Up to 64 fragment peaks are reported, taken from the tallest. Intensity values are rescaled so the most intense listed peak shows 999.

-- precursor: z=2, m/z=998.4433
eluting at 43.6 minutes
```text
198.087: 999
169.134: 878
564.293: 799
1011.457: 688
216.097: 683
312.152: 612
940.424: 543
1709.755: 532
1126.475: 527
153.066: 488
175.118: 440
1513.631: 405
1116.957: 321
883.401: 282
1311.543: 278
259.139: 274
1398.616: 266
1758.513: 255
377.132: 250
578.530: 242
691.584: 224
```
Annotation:
* 175.12 = y1
* 564.29 = y4
* 883.40 = y7
* 940.42 = y8
* 1011.46 = y9
* 1126.48 = y10
* 1398.62 = y13
* 1513.63 = y14
* 1709.76 = y16
* 216.10 = b3
* 198.09 = b3-18
* 312.15 = PVD internal
Ranked matches:
1) GSAAPVDSNADAGGFDQFNR 0.99
Chemical formula: C83H122N26O32
Precursor mass error: +0.1 ppm
Share of listed intensity explained: 68%
Protein match: Cell wall synthesis protein Wag31 (wag31, P9WMU1)
Species: Mycobacterium tuberculosis

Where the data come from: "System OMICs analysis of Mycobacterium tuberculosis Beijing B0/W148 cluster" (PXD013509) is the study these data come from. Species of origin: Mycobacterium tuberculosis. Conditions of this sample: material: cells; medium: Middlebrook 7H9 with OADC; extract: whole-cell lysate, in-gel trypsin digest. Protein cleavage by trypsin. The mass spectrometer was Q Exactive.